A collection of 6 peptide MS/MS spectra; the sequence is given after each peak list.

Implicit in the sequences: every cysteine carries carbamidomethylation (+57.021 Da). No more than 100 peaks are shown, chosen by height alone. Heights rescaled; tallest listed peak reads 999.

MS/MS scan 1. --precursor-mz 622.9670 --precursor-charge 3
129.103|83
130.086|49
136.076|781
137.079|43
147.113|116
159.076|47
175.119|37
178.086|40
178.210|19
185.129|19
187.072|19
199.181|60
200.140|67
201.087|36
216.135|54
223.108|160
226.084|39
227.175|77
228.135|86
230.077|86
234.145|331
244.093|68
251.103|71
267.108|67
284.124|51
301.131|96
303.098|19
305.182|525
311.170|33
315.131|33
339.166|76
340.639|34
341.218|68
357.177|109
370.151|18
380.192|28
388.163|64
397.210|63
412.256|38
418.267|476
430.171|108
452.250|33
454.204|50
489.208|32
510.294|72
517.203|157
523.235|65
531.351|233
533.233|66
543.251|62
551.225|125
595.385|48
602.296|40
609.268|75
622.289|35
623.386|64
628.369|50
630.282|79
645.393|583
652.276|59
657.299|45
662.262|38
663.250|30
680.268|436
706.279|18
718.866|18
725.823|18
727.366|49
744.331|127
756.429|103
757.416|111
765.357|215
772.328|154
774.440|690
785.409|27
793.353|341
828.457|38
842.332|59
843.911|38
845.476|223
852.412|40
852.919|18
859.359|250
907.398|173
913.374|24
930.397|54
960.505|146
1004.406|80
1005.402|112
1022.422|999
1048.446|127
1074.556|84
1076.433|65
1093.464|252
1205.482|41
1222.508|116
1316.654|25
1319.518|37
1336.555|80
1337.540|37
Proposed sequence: YSYHEINDAENLLASK
How sure: firm
Bond coverage: 15 of 15 | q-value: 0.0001 | Protein's organism: Trichoplusia ni
Labelled peaks: 147.113 y1; 234.145 y2; 305.182 y3; 418.267 y4; 531.351 y5; 645.393 y6; 774.440 y7; 845.476 y8; 960.505 y9; 1074.556 y10; 727.366 y13^2+; 852.412 y15^2+; 251.103 b2; 551.225 b4; 680.268 b5; 340.639 b5^2+; 793.353 b6; 907.398 b7; 454.204 b7^2+; 1022.422 b8; 1093.464 b9; 1222.508 b10; 1336.555 b11; 129.103 y1-H2O; 130.086 y1-NH3; 216.135 y2-H2O; 628.369 y6-NH3; 756.429 y7-H2O; 757.416 y7-NH3; 828.457 y8-NH3; 843.911 y15-NH3^2+; 267.108 b4-H2O^2+; 662.262 b5-H2O; 1004.406 b8-H2O; 1005.402 b8-NH3; 1076.433 b9-NH3; 1205.482 b10-NH3; 1319.518 b11-NH3; 223.108 a2; 523.235 a4; 652.276 a5; 765.357 a6; 159.076 AS internal; 185.129 LA internal; 187.072 DA internal; 199.181 LL-CO internal; 200.140 IN-CO internal; 201.087 AE internal; 226.084 EN-H2O internal; 227.175 LL internal; 228.135 IN internal; 230.077 ND internal; 244.093 EN internal; 301.131 YH internal; 315.131 AEN internal; 339.166 EIN-H2O internal; 341.218 NLL internal; 357.177 EIN internal; 370.151 SYH-H2O internal; 380.192 HEI internal; 388.163 SYH internal; 412.256 NLLA internal; 430.171 YHE internal; 517.203 SYHE internal; 136.076 imm. Y; 137.079 imm. Y 13C; 852.919 y15^2+ 13C

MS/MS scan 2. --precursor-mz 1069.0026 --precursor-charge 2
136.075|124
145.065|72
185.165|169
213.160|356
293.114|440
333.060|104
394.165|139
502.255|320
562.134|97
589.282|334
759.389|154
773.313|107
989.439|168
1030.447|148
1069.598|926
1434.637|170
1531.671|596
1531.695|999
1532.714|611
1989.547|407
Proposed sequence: IVYETPPNAYDDGISPEEK
How sure: good
Bond coverage: 7 of 18 | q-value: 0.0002 | Protein's organism: Trichoplusia ni
Labelled peaks: 502.255 y4; 589.282 y5; 759.389 y7; 989.439 y9; 1434.637 y13; 1531.695 y14; 213.160 b2; 185.165 a2; 293.114 YE internal; 136.075 imm. Y

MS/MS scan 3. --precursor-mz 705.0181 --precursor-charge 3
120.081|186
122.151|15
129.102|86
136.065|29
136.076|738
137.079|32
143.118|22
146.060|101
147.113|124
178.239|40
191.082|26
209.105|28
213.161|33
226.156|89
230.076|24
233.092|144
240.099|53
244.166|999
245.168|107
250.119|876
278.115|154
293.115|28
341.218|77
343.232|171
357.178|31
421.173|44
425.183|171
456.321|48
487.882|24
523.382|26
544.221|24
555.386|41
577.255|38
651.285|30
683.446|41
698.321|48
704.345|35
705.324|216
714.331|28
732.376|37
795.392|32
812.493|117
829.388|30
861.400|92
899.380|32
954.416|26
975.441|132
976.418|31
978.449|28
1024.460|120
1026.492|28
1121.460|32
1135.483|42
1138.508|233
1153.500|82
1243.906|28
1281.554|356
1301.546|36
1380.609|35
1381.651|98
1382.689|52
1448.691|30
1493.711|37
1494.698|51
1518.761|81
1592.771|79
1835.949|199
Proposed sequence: NYFVAHNEYYEQVLVPK
How sure: firm
Bond coverage: 13 of 16 | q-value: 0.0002
Labelled peaks: 147.113 y1; 244.166 y2; 343.232 y3; 456.321 y4; 555.386 y5; 683.446 y6; 812.493 y7; 1518.761 y12; 795.392 y13^2+; 1835.949 y15; 278.115 b2; 425.183 b3; 975.441 b8; 1138.508 b9; 1301.546 b10; 651.285 b10^2+; 129.102 y1-H2O; 226.156 y2-H2O; 714.331 b6-H2O; 1121.460 b9-NH3; 250.119 a2; 209.105 AH internal; 213.161 VL internal; 293.115 EY internal; 341.218 QVL internal; 357.178 EQV internal; 421.173 YEQ internal; 544.221 HNEY internal; 120.081 imm. F; 136.076 imm. Y; 137.079 imm. Y 13C; 245.168 y2 13C

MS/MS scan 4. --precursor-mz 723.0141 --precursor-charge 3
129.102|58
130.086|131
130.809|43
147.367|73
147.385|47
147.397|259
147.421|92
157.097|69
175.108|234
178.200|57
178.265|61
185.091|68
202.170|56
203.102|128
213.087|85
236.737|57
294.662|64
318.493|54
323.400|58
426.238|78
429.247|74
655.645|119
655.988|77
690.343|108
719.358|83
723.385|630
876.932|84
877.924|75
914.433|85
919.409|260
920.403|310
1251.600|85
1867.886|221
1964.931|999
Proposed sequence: TTPDSEVSVHSISHSSSPGQK
How sure: good
Bond coverage: 8 of 20 | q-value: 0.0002 | Protein's organism: Trichoplusia ni
Labelled peaks: 429.247 y4; 690.343 y7; 914.433 y9; 1251.600 y12; 719.358 y14^2+; 876.932 y17^2+; 1867.886 y18; 1964.931 y19; 655.645 y19^3+; 203.102 b2; 129.102 y1-H2O; 130.086 y1-NH3; 185.091 b2-H2O; 175.108 a2; 213.087 PD internal

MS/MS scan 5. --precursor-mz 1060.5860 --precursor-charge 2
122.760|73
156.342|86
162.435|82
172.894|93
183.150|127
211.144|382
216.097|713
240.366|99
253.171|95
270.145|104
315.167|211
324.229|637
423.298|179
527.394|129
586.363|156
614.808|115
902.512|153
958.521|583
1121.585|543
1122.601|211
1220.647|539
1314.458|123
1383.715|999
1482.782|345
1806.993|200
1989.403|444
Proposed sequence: TNVPLLVYVYGGPDTALVTK
How sure: good
Bond coverage: 7 of 19 | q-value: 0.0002 | Protein's organism: Trichoplusia ni
Labelled peaks: 958.521 y10; 1121.585 y11; 1220.647 y12; 1383.715 y13; 1482.782 y14; 216.097 b2; 315.167 b3; 183.150 PL-CO internal; 211.144 PL internal; 324.229 PLL internal; 423.298 VPLL internal; 586.363 PLLVY internal

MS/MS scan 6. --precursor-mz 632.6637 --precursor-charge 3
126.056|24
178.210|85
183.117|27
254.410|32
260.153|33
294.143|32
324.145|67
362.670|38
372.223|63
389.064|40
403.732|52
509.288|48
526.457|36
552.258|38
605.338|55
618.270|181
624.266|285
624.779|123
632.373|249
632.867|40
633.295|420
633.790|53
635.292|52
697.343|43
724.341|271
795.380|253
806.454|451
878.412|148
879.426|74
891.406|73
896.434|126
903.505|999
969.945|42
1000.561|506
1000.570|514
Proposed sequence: HWEVTAATPPPSIHGPAK
How sure: firm
Bond coverage: 9 of 17 | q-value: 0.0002 | Protein's organism: Trichoplusia ni
Labelled peaks: 372.223 y4; 509.288 y5; 806.454 y8; 403.732 y8^2+; 903.505 y9; 1000.561 y10; 324.145 b2; 552.258 b4; 724.341 b6; 362.670 b6^2+; 795.380 b7; 896.434 b8; 605.338 y6-NH3; 635.292 b5-H2O; 878.412 b8-H2O

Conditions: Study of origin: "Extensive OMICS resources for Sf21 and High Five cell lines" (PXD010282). Species in the dataset: Spodoptera frugiperda and Trichoplusia ni. Cleavage enzyme: trypsin. Multiply charged fragments may be listed at their singly charged m/z, since the data were charge-deconvoluted.